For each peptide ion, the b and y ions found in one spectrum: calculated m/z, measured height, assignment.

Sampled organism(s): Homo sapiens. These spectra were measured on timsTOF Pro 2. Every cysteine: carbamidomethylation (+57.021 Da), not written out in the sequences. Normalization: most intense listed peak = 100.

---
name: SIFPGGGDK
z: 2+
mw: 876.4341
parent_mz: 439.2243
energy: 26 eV
mz_array: [262.140,319.161,348.192,376.183,433.204,445.245,530.257,559.287,616.309,677.325]
intensity_array: [13,9,11,6,27,8,100,9,10,64]
ann: ["y2","y3","b3","y4","y5","b4","y6","b6","b7","y7"]

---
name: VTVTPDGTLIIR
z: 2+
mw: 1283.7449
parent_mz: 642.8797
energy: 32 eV
mz_array: [201.123,288.203,300.192,401.239,401.287,514.371,615.419,670.341,672.440,787.467,884.472,884.520,985.568,997.556,1084.636,1185.684]
intensity_array: [24,11,31,60,17,16,16,20,26,39,20,100,60,16,22,3]
ann: ["b2","y2","b3","b4","y3","y4","y5","b7","y6","y7","b9","y8","y9","b10","y10","y11"]

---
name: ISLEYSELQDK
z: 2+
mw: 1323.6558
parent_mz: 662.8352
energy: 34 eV
mz_array: [262.140,314.207,390.198,443.250,503.282,606.313,632.325,693.345,719.357,822.388,882.420,1011.463,1124.547,1178.558,1211.579]
intensity_array: [18,15,31,24,9,18,66,12,56,18,100,28,25,4,14]
ann: ["y2","b3","y3","b4","y4","b5","y5","b6","y6","b7","y7","y8","y9","b10","y10"]

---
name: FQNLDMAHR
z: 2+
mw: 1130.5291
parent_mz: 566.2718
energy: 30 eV
mz_array: [276.134,312.178,383.215,390.177,514.255,618.288,629.282,742.366,856.409,957.425,984.468]
intensity_array: [42,14,38,13,26,29,27,24,100,24,24]
ann: ["b2","y2","y3","b3","y4","b5","y5","y6","y7","b8","y8"]

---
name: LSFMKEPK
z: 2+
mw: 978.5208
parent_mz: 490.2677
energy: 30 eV
mz_array: [244.166,348.192,373.208,479.232,501.303,607.327,632.344,736.370,779.412,833.423,866.444]
intensity_array: [47,13,31,25,49,19,100,77,96,35,99]
ann: ["y2","b3","y3","b4","y4","b5","y5","b6","y6","b7","y7"]

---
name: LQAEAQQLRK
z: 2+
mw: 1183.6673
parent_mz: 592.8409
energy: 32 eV
mz_array: [242.150,303.214,313.187,416.298,442.230,513.267,544.357,641.325,672.415,743.452,872.495,943.532,1071.591]
intensity_array: [33,22,22,11,16,8,24,14,52,52,63,100,15]
ann: ["b2","y2","b3","y3","b4","b5","y4","b6","y5","y6","y7","y8","y9"]

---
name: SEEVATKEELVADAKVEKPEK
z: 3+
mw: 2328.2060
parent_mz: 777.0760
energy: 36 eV
mz_array: [346.124,373.208,445.193,464.777,516.230,617.278,630.346,729.414,736.859,745.373,792.928,857.509,907.499,914.962,928.546,943.017,1003.458,1043.573,1057.073,1092.057,1114.610,1213.679,1472.712]
intensity_array: [31,31,29,46,19,29,40,27,46,6,43,100,36,22,32,25,15,6,18,36,41,14,35]
ann: ["b3","y3","b4","y8 2+","b5","b6","y5","y6","b14 2+","b7","y14 2+","y7","y16 2+","b17 2+","y8","y17 2+","b9","y9","y19 2+","b20 2+","y10","y11","b14"]

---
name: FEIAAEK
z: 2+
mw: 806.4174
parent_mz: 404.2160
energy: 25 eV
mz_array: [277.118,347.193,418.230,531.314,532.277,660.356,661.319]
intensity_array: [51,52,20,100,20,36,45]
ann: ["b2","y3","y4","y5","b5","y6","b6"]

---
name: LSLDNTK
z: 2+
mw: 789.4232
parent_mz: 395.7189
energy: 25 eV
mz_array: [201.123,248.160,362.203,429.234,477.230,590.314,644.325,677.346]
intensity_array: [6,4,8,5,25,42,7,100]
ann: ["b2","y2","y3","b4","y4","y5","b6","y6"]